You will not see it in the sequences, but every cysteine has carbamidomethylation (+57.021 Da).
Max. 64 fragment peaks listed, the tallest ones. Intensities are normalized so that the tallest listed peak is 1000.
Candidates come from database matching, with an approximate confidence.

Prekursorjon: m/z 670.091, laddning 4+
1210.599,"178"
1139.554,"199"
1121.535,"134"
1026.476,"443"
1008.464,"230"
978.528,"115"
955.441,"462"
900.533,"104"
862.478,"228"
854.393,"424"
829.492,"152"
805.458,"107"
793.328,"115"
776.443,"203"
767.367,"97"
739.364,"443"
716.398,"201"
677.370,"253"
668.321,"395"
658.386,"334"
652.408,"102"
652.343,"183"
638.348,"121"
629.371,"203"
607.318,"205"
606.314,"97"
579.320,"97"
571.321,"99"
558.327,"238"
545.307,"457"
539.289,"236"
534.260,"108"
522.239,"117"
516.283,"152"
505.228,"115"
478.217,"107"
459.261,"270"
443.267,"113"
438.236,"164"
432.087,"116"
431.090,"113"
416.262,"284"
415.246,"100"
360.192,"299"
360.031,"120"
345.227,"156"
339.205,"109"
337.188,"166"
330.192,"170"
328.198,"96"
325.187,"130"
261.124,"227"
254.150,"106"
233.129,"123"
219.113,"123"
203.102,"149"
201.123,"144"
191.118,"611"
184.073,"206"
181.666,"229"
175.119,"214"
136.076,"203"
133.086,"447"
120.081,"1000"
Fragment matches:
y2 +W[Trp->Kynurenin]K 337.188
y3 +T 438.236
y4 +T 539.289
y5 +E 668.321
y6 +A 739.364
y7 +D 854.393
y8 +T 955.441
y8²⁺ 478.217
y9 +A 1026.476
y10 +L 1139.554
y11 +A 1210.599
b2 +AF 219.113
b6 677.370
b7 +V 776.443
y9-H2O 1008.464
y9-NH3²⁺ 505.228
y10-H2O 1121.535
a2 191.118
internal VT 201.123
internal TT 203.102
internal PY-CO 233.129
internal PY 261.124
internal PYV 360.192
internal PYVV 459.261
internal PYVVV 558.327
F immonium 120.081
Y immonium 136.076
Best candidate: AFPYVVVTGIAM[Oxidation]TTALATDAETTW[Trp->Kynurenin]K
Probability correct: 0.90
Modified residues: oxidation on M12 and oxidation to kynurenine on W24
Formula: C121H189N27O39S
Calculated mass: 2676.3357 Da
Matched intensity: 55%
Backbone bonds with an ion: 13 of 24
Protein match: 3-oxoacyl-[acyl-carrier-protein] synthase 2 (kasB, P9WQD7)
Residues: 9-33
Organism: Mycobacterium tuberculosis
Measured neutral mass: 2676.335 Da

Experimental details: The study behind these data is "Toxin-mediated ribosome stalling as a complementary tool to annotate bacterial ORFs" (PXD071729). The material is from Mycobacterium tuberculosis H37Rv. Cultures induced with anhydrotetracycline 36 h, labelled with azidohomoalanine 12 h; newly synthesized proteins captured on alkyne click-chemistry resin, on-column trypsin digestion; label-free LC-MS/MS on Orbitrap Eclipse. The proteins had been digested by trypsin. Mass spectrometer: Orbitrap Eclipse.